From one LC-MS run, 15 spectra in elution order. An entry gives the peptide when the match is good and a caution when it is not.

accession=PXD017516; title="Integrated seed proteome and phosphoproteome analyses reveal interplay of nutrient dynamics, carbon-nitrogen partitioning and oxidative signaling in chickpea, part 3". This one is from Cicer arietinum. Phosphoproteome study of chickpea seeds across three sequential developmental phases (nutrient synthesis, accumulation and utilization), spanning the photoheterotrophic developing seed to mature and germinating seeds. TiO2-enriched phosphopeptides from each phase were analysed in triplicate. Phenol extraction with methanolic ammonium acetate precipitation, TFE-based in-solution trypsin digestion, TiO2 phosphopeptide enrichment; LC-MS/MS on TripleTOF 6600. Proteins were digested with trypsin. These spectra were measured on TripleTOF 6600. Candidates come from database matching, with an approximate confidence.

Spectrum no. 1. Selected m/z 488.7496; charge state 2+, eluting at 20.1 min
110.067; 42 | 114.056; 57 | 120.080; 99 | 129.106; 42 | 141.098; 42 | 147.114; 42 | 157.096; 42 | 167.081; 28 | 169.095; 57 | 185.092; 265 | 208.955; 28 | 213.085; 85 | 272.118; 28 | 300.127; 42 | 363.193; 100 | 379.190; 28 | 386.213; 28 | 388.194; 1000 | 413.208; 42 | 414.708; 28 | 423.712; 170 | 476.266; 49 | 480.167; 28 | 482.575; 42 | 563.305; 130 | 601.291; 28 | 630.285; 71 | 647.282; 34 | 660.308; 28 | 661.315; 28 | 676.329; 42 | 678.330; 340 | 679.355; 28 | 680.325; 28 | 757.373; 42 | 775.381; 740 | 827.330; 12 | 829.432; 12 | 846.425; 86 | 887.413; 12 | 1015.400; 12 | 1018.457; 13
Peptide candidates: none found

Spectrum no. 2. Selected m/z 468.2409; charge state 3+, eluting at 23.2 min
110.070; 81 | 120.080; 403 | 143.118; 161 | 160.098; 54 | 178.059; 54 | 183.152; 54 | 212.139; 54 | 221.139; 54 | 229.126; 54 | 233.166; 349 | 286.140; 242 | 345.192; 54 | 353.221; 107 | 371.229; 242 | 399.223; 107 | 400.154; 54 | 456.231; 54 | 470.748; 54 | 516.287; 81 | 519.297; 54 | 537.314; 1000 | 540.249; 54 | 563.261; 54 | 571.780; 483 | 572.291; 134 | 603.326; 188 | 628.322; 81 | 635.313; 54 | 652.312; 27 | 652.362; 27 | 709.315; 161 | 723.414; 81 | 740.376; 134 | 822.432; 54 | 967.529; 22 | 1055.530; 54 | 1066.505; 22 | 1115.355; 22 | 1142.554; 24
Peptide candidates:
  FLSDSLHSNLNR (confidence 99%)
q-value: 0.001 | Protein: Uncharacterized protein LOC101503122 (LOC101503122, A0A3Q7YDI6) | Location: 30-41
Peaks accounted for: y4 516.287, y5 603.326, y6 740.376, y8++ 470.748, y9 1055.530, y10 1142.554, y10++ 571.780, y11++ 628.322, y10-NH3++ 563.261, a2 233.166, imm. H 110.070, imm. F 120.080

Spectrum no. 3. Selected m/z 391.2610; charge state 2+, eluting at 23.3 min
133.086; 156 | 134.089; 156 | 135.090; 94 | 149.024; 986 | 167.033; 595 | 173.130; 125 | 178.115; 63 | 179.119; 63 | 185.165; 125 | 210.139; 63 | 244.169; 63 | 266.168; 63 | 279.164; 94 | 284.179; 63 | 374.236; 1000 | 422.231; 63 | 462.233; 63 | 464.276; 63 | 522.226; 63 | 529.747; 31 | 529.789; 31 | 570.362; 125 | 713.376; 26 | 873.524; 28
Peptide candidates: no peptide assigned

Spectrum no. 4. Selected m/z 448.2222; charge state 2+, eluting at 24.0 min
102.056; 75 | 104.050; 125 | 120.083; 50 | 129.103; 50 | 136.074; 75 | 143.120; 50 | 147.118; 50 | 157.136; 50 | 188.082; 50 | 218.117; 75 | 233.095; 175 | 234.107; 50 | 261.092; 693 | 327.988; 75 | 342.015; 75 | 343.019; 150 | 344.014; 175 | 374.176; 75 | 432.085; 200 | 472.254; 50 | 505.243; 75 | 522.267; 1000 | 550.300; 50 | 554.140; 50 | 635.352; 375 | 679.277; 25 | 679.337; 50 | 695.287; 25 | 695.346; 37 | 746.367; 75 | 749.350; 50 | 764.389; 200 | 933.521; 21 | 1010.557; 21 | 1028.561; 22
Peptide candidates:
  MEIPSYR (confidence 45%)
Peaks accounted for: y4 522.267, y5 635.352, y6 764.389, b2 261.092, b3 374.176, y4-NH3 505.243, a2 233.095, imm. E 102.056, imm. M 104.050, imm. Y 136.074

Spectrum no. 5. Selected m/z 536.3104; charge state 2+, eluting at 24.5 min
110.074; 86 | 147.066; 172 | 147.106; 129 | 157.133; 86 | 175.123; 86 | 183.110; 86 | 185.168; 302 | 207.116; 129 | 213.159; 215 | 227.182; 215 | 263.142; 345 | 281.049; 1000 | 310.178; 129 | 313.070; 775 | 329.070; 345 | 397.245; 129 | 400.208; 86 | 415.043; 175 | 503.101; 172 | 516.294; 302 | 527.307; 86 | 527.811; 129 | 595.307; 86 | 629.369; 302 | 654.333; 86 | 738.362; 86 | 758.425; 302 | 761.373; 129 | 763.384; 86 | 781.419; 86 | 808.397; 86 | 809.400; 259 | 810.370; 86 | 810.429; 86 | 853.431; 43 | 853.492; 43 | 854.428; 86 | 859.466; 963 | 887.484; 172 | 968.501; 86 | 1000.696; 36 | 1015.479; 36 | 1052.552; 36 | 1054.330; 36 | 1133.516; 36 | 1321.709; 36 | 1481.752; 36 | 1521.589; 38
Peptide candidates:
  IVTELANVGR (confidence 75%)
Peaks accounted for: y5 516.294, y6 629.369, y7 758.425, y8 859.466, b2 213.159, a2 185.168, parent-H2O++ 527.307

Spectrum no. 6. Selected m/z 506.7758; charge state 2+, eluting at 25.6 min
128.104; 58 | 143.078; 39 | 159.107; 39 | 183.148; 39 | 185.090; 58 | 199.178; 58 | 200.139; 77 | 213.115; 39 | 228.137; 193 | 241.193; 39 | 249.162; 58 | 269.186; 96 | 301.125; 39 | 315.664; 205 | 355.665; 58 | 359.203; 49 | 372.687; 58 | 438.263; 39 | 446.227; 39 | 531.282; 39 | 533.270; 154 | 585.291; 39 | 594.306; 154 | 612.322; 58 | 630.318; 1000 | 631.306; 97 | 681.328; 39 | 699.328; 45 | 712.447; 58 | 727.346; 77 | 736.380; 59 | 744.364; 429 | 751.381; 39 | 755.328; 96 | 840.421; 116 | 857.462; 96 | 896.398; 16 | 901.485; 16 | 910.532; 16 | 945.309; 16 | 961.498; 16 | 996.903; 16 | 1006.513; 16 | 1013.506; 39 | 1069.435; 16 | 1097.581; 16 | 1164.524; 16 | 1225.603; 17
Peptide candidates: no reliable match

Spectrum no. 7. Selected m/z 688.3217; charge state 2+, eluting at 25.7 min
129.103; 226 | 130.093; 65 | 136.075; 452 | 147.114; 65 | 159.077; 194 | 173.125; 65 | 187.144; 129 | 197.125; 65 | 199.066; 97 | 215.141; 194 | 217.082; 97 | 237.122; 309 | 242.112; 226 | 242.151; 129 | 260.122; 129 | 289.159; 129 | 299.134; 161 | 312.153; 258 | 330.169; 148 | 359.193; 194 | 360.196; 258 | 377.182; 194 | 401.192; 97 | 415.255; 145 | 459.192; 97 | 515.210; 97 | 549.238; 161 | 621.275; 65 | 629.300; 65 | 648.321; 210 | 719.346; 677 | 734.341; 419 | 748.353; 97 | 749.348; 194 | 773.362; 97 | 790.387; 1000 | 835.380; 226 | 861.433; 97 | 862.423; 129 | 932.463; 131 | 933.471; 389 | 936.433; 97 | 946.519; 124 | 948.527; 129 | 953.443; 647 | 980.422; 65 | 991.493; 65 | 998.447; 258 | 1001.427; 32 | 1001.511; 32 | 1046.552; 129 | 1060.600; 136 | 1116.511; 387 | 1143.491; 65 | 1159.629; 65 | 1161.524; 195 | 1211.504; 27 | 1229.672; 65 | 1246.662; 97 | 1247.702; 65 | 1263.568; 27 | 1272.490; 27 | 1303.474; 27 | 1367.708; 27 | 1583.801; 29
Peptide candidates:
  TGTYYAAVMENR (confidence 98%)
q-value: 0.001
Peaks accounted for: y2 289.159, y4 549.238, y5 648.321, y6 719.346, y7 790.387, y8 953.443, y9 1116.511, b2 159.077, b3 260.122, y7-NH3 773.362, y8-NH3 936.433, b3-H2O 242.112, imm. Y 136.075

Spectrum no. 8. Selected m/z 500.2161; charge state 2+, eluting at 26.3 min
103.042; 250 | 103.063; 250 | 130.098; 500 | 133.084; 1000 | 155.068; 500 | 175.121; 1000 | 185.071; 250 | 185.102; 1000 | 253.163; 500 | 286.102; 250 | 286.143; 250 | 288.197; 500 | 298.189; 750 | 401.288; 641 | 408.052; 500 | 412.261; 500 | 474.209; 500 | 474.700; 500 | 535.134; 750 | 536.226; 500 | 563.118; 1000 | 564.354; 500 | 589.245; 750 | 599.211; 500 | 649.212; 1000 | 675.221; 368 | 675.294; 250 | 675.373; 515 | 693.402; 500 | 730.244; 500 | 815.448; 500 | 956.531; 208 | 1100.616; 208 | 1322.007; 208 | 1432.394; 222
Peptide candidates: unassigned

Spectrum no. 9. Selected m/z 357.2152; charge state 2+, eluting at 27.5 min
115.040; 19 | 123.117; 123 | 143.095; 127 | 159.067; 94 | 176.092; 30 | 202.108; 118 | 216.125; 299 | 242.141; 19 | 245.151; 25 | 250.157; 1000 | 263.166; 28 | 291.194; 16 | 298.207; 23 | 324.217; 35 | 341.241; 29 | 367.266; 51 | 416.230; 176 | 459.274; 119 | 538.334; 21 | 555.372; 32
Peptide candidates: unknown

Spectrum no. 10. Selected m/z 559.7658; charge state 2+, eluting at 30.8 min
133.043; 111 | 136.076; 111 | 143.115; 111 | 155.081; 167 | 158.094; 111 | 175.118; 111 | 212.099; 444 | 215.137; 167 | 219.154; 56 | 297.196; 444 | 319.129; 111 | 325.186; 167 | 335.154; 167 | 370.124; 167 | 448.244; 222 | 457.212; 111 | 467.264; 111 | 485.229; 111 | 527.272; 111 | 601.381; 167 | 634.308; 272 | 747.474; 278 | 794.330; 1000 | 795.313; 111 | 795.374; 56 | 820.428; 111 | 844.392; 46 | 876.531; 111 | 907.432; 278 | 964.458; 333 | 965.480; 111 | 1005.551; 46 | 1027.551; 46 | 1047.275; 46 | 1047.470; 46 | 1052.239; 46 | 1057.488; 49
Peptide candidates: unidentified

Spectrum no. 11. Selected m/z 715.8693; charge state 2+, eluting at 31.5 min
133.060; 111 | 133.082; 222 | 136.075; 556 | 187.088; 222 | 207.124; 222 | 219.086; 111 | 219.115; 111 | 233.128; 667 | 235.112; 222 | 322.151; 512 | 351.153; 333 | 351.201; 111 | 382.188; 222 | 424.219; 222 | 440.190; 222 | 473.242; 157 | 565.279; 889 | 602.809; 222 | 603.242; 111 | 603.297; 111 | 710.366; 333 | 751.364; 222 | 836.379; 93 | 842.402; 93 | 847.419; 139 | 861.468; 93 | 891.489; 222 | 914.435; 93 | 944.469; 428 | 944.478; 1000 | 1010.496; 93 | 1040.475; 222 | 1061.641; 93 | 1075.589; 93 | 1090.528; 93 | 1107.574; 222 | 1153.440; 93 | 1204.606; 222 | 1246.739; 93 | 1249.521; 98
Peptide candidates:
  (ac)-AIPYPHFISSEK (confidence 35%)
Peaks accounted for: y6 710.366, y7 847.419, y7++ 424.219, y8 944.478, y10 1204.606, y10++ 602.809, y9-NH3 1090.528, int(PHF) 382.188, imm. Y 136.075

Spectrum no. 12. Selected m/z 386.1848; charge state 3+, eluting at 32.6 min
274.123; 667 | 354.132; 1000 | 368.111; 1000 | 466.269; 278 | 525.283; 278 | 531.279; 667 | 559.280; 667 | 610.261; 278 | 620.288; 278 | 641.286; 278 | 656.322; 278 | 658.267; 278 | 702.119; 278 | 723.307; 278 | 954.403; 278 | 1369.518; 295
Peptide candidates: no peptide assigned

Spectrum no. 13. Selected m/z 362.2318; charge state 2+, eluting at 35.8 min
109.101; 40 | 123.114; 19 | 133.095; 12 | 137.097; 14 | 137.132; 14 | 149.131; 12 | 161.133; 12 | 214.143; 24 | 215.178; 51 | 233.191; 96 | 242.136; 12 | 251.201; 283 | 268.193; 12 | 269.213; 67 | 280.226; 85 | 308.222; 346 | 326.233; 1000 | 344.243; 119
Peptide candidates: not identified

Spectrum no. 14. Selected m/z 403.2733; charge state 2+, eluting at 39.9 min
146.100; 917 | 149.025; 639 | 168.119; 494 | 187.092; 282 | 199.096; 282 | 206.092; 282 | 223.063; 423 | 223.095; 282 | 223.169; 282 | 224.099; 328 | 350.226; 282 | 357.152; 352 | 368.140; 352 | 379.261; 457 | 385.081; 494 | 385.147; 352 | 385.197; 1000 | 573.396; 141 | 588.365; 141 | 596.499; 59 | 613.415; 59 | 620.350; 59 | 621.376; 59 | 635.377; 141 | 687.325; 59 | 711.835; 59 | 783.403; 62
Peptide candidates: no peptide assigned

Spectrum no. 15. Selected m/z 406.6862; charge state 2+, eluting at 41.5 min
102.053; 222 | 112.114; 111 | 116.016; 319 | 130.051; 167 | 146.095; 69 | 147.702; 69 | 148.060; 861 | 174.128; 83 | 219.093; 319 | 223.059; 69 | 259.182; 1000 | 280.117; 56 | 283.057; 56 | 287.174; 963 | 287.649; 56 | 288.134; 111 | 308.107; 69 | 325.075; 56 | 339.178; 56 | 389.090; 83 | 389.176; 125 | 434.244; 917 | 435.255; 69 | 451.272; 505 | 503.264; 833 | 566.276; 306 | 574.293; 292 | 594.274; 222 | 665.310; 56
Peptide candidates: no peptide assigned